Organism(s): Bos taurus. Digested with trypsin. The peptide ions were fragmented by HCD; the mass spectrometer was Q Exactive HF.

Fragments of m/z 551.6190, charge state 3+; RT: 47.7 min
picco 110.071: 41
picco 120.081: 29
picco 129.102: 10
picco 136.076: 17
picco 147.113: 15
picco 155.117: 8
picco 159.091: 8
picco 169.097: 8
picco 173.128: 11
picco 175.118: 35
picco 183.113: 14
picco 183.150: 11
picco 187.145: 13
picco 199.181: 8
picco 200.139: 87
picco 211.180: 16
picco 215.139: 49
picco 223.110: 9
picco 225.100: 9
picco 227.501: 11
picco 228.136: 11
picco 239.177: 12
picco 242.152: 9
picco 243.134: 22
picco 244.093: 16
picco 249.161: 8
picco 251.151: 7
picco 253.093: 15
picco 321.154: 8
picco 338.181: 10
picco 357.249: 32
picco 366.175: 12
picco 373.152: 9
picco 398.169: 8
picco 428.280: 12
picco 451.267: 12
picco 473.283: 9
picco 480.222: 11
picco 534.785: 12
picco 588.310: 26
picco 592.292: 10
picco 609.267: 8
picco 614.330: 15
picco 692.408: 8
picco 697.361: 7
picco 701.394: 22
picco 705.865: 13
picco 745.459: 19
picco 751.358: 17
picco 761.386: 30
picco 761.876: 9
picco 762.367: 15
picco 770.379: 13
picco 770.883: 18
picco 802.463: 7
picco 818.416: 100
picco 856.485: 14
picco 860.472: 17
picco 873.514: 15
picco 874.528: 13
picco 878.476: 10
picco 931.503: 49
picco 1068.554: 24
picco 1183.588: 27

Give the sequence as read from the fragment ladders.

The 3+ precursor ion, m/z 551.6190, has neutral mass 1651.835 Da.

y series, reading in from the C-terminus, initial value water plus a proton (19.018):
y1 175.118: +156.100 = R
y2 338.181: +163.063 = Y
y3 451.267: +113.086 = L/I
y4 614.330: +163.063 = Y
y5 761.386: +147.056 = F
y6 818.416: +57.030 = G
y7 931.503: +113.087 = L/I
y8 1068.554: +137.051 = H
y9 1183.588: +115.034 = D
Gap between the last y ion and the whole peptide (MH+): 469.25 = unidentified residues

From these steps alone: {469.25}DHLGFYLYR. L stands for leucine or isoleucine, which have the same mass.

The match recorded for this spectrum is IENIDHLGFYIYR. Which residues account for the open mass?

469.25: IENI, 469.254 by calculation
Total: 1651.836 Da calculated, 1651.835 Da from the precursor.

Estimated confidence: 0.99
Marked peaks:
immonium H: 110.07
immonium F: 120.08
immonium Y: 136.08
y1: 175.12
int. NI-CO: 200.14
a2: 215.14
int. NI: 228.14
b2: 243.13
int. EN: 244.09
int. HL: 251.15
int. DH: 253.09
y2-NH3: 321.15
y2: 338.18
int. IDH: 366.18
y3: 451.27
int. NIDH: 480.22
y8^2: 534.79
y9^2: 592.29
y4: 614.33
y11^2: 705.87
y5: 761.39
y12-NH3^2: 761.88
y12^2: 770.38
y12^2 13C: 770.88
y6: 818.42
y7: 931.50
y8: 1068.55
y9: 1183.59